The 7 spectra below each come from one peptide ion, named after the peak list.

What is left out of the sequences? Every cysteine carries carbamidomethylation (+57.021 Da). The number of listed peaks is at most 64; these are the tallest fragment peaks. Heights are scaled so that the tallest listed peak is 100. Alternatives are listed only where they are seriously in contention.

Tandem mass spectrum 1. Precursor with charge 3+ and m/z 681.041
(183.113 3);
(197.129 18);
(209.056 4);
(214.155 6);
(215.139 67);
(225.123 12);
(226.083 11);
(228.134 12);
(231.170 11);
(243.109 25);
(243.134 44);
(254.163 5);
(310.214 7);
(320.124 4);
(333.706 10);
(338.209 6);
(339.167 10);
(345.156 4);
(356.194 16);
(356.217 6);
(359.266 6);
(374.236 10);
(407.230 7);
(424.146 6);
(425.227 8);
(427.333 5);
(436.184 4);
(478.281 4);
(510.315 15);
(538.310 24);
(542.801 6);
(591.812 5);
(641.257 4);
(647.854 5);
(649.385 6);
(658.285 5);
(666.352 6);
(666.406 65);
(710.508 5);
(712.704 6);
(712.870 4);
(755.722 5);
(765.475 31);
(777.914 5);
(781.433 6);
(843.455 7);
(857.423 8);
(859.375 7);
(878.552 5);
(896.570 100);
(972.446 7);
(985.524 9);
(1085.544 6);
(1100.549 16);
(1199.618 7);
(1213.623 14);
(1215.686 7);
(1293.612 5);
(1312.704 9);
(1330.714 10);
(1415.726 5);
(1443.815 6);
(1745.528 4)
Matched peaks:
  231.170 y2
  359.266 y3
  896.570 y8
  1215.686 y11
  1330.714 y12
  843.455 y15(2+)
  243.134 b2
  356.217 b3
  1312.704 y12-H2O
  777.914 y14-NH3(2+)
  225.123 b2-H2O
  338.209 b3-H2O
  215.139 a2
  320.124 DGF internal
  356.194 INQ internal
  425.227 PRGN internal
  538.310 PRGNI internal
  666.406 PRGNIK internal
Top hit: ELINQLDGFDPRGNIKVL
Confidence: fairly high, 90%
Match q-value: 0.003; Protein's organism: Caenorhabditis elegans

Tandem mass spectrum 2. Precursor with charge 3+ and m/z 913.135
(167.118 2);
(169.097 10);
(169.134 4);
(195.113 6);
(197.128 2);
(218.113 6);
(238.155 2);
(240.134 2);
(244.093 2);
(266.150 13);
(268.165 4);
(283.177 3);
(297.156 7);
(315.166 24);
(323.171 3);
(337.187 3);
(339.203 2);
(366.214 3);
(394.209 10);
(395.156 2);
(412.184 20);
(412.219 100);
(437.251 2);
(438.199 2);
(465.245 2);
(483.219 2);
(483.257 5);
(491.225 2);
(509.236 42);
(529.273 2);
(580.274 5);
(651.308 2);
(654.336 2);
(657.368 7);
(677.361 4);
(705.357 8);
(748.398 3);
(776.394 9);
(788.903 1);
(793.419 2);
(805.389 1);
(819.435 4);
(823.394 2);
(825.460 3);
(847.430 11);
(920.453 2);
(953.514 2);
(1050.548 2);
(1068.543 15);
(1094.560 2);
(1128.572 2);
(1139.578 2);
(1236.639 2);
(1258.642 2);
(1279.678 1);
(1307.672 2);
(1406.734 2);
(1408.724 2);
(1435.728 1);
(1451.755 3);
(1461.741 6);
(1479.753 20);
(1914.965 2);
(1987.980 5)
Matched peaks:
  218.113 y2
  315.166 y3
  412.219 y4
  483.257 y5
  1258.642 y13
  657.368 b7
  825.460 b9
  953.514 b10
  1068.543 b11
  1236.639 b13
  1307.672 b14
  654.336 b14(2+)
  1408.724 b15
  1479.753 b16
  788.903 b17(2+)
  1987.980 b21
  297.156 y3-H2O
  394.209 y4-H2O
  847.430 y9-H2O
  1461.741 b16-H2O
  1279.678 a14
  1451.755 a16
  167.118 PP-CO internal
  169.097 AP internal
  169.134 PV-CO internal
  195.113 PP internal
  197.128 PV internal
  240.134 APA internal
  244.093 QD internal
  266.150 APP internal
  268.165 PVA internal
  337.187 APPA internal
  339.203 PVAA internal
  412.184 PAQD internal
  509.236 PAQDP internal
  580.274 PAQDPA internal
Top hit: KKGQSGAPAQDPAATAPPAQDPVAAPPAQ
Confidence: high, 99%
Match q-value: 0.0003; Protein's organism: Caenorhabditis elegans

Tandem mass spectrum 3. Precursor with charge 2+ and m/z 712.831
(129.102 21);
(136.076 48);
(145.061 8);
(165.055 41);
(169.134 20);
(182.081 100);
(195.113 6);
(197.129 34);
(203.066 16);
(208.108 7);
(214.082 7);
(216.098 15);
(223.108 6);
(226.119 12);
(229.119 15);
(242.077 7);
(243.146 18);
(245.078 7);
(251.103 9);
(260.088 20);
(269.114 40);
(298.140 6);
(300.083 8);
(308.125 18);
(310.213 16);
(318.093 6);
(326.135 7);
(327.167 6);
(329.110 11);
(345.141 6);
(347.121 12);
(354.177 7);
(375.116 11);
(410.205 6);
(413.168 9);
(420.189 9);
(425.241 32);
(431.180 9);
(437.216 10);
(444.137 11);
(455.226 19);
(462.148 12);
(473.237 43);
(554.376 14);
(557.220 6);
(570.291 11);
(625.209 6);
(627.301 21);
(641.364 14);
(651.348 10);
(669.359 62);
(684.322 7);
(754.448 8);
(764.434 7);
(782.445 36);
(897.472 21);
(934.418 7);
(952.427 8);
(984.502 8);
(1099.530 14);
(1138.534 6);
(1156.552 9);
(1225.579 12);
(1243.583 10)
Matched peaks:
  182.081 y1
  269.114 y2
  326.135 y3
  952.427 y9
  243.146 b2
  473.237 b4
  570.291 b5
  669.359 b6
  782.445 b7
  897.472 b8
  984.502 b9
  1099.530 b10
  1156.552 b11
  1243.583 b12
  251.103 y2-H2O
  308.125 y3-H2O
  625.209 y6-H2O
  934.418 y9-H2O
  226.119 b2-NH3
  327.167 b3-NH3
  455.226 b4-H2O
  651.348 b6-H2O
  764.434 b7-H2O
  1138.534 b11-H2O
  1225.579 b12-H2O
  641.364 a6
  754.448 a7
  145.061 GS internal
  169.134 PV-CO internal
  197.129 PV internal
  203.066 DS internal
  216.098 NT internal
  229.119 LD internal
  242.077 SDG-H2O internal
  260.088 SDG internal
  300.083 DSD-H2O internal
  310.213 PVL internal
  318.093 DSD internal
  345.141 NTE internal
  347.121 SDGS internal
  375.116 DSDG internal
  425.241 PVLD internal
  431.180 LDSD internal
  627.301 PVLDSD internal
  136.076 imm. Y
Top hit: KNTEPVLDSDGSY
Confidence: high, 99%
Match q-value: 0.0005

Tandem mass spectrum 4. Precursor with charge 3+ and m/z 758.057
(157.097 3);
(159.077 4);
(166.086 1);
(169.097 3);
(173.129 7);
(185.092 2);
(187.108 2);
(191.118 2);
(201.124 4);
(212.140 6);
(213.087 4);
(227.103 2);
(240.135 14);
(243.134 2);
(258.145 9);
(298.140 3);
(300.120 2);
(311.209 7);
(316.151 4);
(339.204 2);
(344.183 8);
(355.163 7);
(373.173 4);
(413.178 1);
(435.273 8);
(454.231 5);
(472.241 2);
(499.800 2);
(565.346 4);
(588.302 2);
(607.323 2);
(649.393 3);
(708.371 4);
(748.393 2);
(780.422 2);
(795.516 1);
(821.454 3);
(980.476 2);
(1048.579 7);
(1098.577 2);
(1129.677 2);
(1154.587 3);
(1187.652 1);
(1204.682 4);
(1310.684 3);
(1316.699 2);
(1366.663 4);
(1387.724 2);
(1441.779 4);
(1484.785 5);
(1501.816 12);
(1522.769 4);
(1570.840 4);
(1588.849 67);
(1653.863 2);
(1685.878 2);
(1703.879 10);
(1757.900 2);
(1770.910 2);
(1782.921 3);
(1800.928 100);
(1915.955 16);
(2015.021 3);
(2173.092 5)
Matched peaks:
  166.086 y1
  435.273 y3
  607.323 y5
  708.371 y6
  821.454 y7
  1048.579 y10
  1204.682 y11
  1501.816 y14
  1588.849 y15
  1703.879 y16
  1800.928 y17
  1915.955 y18
  2015.021 y19
  2173.092 y21
  157.097 b2
  258.145 b3
  472.241 b5
  1187.652 y11-NH3
  1316.699 y12-NH3
  1387.724 y13-NH3
  1484.785 y14-NH3
  1570.840 y15-H2O
  1685.878 y16-H2O
  1782.921 y17-H2O
  240.135 b3-H2O
  339.204 b4-H2O
  454.231 b5-H2O
  159.077 GT internal
  169.097 PA internal
  173.129 TV-CO internal
  185.092 SP internal
  201.124 TV internal
  213.087 DP internal
  298.140 PAE internal
  300.120 PDS internal
  316.151 TVD internal
  373.173 GTVD internal
Top hit: VGTVDPDSPAERGGLITGDRIF
Confidence: high, 99%
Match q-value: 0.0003; Protein's organism: Caenorhabditis elegans

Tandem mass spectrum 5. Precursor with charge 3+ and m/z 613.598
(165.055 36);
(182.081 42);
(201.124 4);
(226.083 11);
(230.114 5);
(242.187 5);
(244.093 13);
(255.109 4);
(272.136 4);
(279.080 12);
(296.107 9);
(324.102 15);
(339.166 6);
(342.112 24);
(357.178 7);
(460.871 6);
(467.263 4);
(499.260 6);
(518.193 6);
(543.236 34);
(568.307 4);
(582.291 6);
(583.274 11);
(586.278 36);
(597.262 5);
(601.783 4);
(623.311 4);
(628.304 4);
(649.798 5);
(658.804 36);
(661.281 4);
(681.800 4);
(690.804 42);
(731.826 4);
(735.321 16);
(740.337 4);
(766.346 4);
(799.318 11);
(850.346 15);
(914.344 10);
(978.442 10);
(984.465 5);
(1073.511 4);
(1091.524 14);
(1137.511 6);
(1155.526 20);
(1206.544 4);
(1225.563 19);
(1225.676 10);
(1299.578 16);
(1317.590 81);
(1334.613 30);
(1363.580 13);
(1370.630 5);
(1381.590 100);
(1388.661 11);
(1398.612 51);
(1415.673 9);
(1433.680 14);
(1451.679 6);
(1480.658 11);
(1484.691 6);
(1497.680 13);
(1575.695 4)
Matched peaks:
  182.081 y1
  342.112 y2
  244.093 b2
  357.178 b3
  1155.526 b9
  1398.612 b12
  1497.680 b13
  324.102 y2-H2O
  226.083 b2-H2O
  339.166 b3-H2O
  467.263 b4-H2O
  582.291 b5-H2O
  583.274 b5-NH3
  1091.524 b9-CH4SO
  1137.511 b9-H2O
  1334.613 b12-CH4SO
  1381.590 b12-NH3
  690.804 b12-H2O(2+)
  1433.680 b13-CH4SO
  1480.658 b13-NH3
  740.337 b13-H2O(2+)
Top hit: QDLKDHM(+15.99)RDAGDVCY
Confidence: fairly high, 90%
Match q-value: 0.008; Protein's organism: Caenorhabditis elegans

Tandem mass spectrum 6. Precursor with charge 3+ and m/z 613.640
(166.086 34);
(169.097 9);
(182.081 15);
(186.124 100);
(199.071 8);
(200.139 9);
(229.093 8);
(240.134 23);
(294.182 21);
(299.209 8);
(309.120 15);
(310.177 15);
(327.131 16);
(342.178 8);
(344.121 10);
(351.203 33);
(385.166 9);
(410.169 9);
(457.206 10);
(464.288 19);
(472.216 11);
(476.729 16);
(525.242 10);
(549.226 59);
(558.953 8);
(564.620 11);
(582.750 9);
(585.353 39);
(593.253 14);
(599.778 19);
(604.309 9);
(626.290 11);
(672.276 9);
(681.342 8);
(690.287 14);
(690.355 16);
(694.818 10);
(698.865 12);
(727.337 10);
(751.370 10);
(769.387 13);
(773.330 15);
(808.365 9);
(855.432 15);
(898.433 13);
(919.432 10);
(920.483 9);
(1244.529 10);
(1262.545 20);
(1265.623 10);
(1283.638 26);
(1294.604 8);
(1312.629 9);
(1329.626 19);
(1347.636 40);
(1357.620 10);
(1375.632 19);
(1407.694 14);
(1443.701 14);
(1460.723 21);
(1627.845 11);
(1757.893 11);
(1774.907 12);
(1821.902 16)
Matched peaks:
  166.086 y1
  294.182 y2
  351.203 y3
  464.288 y4
  920.483 y8
  855.432 y15(2+)
  472.216 b4
  690.287 b6
  919.432 b8
  1262.545 b11
  1375.632 b12
  525.242 b5-H2O
  626.290 b6-CH4SO
  672.276 b6-H2O
  727.337 b7-CH4SO
  773.330 b7-H2O
  1244.529 b11-H2O
  1357.620 b12-H2O
  1347.636 a12
  299.209 LGK internal
  342.178 NNL internal
  344.121 DNN internal
  457.206 DNNL internal
Top hit: EGERAM(+15.99)TKDNNLLGKF
Confidence: high, 99%
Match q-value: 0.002; Protein's organism: Caenorhabditis elegans

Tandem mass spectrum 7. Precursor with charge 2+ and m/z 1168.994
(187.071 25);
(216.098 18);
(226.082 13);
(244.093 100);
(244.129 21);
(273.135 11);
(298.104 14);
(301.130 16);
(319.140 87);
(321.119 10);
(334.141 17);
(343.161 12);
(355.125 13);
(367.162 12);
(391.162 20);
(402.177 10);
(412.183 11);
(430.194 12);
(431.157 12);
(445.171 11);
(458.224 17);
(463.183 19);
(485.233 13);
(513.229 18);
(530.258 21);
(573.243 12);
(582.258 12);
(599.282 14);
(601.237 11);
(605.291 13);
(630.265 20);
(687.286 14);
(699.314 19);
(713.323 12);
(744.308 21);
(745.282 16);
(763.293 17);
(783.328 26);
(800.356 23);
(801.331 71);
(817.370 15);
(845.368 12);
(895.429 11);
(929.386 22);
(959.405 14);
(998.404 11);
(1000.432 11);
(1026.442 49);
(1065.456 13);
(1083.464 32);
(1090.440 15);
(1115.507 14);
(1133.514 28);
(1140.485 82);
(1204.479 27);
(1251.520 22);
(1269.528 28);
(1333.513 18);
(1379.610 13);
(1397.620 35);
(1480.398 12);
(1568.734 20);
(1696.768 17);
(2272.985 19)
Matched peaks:
  319.140 y2
  1090.440 y13
  1204.479 y15
  1333.513 y16
  244.093 b2
  391.162 b3
  763.293 b7
  1133.514 b10
  301.130 y2-H2O
  402.177 y3-CH4SO
  573.243 y6-CH4SO
  630.265 y7-CH4SO
  687.286 y8-CH4SO
  744.308 y9-CH4SO
  801.331 y10-CH4SO
  929.386 y12-CH4SO
  1026.442 y13-CH4SO
  1083.464 y14-CH4SO
  1140.485 y15-CH4SO
  1269.528 y16-CH4SO
  1397.620 y17-CH4SO
  1696.768 y20-CH4SO
  226.082 b2-H2O
  431.157 b4-NH3
  745.282 b7-H2O
  1115.507 b10-H2O
  216.098 a2
  334.141 FGE internal
  463.183 FGEE internal
Top hit: DQFGEEGLKEGGPGAGGGGGGGM(+15.99)HY
Confidence: fairly high, 90%
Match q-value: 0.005; Protein's organism: Caenorhabditis elegans

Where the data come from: The sample is from Caenorhabditis elegans. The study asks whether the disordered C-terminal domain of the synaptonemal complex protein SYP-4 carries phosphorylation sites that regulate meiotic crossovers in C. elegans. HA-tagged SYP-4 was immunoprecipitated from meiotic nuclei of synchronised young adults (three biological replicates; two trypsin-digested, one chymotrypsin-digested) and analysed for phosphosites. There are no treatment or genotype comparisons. Enzyme: chymotrypsin.